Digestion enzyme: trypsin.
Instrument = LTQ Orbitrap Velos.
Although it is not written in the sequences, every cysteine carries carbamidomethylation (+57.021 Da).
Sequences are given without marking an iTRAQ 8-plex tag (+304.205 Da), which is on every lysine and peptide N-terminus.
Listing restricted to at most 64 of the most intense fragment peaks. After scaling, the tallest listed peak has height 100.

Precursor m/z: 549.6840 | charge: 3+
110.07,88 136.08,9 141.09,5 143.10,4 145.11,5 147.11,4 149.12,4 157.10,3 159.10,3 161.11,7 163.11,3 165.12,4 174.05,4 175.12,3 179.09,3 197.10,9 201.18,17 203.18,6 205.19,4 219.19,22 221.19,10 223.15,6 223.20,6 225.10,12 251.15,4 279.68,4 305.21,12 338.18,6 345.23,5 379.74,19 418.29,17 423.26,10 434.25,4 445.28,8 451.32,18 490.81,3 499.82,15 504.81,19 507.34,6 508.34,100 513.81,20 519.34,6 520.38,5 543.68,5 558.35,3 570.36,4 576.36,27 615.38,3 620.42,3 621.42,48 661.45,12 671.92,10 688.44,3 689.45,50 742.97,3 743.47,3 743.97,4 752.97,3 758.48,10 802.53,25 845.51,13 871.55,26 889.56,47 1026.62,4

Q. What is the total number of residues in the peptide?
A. Length: 10 residues.

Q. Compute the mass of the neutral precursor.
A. It is 1646.030 Da, since (m/z − 1.00728) × 3 gives that value.

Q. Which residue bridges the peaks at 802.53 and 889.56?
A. Observed 87.03, residue mass 87.03, matched to serine (S).

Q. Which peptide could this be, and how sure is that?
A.
1. LTGLISHIGK: 99%

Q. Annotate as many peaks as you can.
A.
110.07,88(Imm-H) 136.08,9(unknown) 141.09,5(unknown) 143.10,4(unknown) 145.11,5(unknown) 147.11,4(unknown) 149.12,4(unknown) 157.10,3(unknown) 159.10,3(unknown) 161.11,7(unknown) 163.11,3(unknown) 165.12,4(unknown) 174.05,4(unknown) 175.12,3(unknown) 179.09,3(unknown) 197.10,9(int(SH-CO)) 201.18,17(unknown) 203.18,6(unknown) 205.19,4(unknown) 219.19,22(unknown) 221.19,10(unknown) 223.15,6(int(HI-CO)) 223.20,6(unknown) 225.10,12(int(SH)) 251.15,4(int(HI)) 279.68,4(unknown) 305.21,12(intact tag) 338.18,6(int(ISH)) 345.23,5(unknown) 379.74,19(y4 2+) 418.29,17(b1) 423.26,10(y5 2+) 434.25,4(unknown) 445.28,8(unknown) 451.32,18(y1) 490.81,3(unknown) 499.82,15(unknown) 504.81,19(b7-H2O 2+) 507.34,6(unknown) 508.34,100(y2) 513.81,20(b7 2+) 519.34,6(b2) 520.38,5(unknown) 543.68,5(p-H2O 3+) 558.35,3(unknown) 570.36,4(b8 2+) 576.36,27(b3) 615.38,3(y9 2+) 620.42,3(unknown) 621.42,48(y3) 661.45,12(a4) 671.92,10(unknown) 688.44,3(unknown) 689.45,50(b4) 742.97,3(unknown) 743.47,3(unknown) 743.97,4(unknown) 752.97,3(unknown) 758.48,10(y4) 802.53,25(b5) 845.51,13(y5) 871.55,26(b6-H2O) 889.56,47(b6) 1026.62,4(b7)